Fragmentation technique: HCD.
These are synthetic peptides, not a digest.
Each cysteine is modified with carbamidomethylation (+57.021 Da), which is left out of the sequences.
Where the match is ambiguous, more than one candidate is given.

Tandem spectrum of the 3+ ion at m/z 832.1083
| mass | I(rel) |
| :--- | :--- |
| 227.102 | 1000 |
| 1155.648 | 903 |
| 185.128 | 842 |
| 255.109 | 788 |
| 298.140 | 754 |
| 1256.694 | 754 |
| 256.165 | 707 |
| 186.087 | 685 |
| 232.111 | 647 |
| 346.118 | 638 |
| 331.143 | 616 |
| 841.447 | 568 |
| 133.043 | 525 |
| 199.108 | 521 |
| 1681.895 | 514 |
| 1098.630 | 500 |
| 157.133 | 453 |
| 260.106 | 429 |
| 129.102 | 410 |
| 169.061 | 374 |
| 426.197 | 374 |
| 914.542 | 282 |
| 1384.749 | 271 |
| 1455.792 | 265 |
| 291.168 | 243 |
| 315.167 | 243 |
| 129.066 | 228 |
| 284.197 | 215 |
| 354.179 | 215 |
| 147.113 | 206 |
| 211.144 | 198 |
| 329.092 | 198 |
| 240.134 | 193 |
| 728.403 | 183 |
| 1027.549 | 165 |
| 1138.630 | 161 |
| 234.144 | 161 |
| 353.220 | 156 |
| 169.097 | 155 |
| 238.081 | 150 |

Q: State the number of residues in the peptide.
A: 25 residues in total.

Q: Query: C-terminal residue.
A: K, lysine.

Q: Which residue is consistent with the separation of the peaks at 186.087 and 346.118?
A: Delta = 160.031; match: cysteine (C) with carbamidomethylation (residue mass 160.031).

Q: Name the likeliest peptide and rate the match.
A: GQCVALALPEAQTGPSPRLGSLGSK
ID confidence: confident
Alternatives: none

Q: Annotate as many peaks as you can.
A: {"y1": 147.113, "y2": 234.144, "y3": 291.168, "y9": 914.542, "y11": 1098.630, "y12": 1155.648, "y13": 1256.694, "y14": 1384.749, "y15": 1455.792, "y15^2": 728.403, "y17": 1681.895, "y17^2": 841.447, "b2": 186.087, "b3": 346.118, "y1-H2O": 129.102, "y12-NH3": 1138.630, "b2-NH3": 169.061, "b3-NH3": 329.092, "int(AL-CO)": 157.133, "int(AL)": 185.128, "int(PE-CO)": 199.108, "int(LP)": 211.144, "int(PE)": 227.102, "int(CV-CO)": 232.111, "int(ALA)": 256.165, "int(CV)": 260.106, "int(VAL)": 284.197, "int(PEA)": 298.140, "int(GSLG)": 315.167, "int(CVA)": 331.143, "int(PEAQ)": 426.197, "imm(C(cam))": 133.043}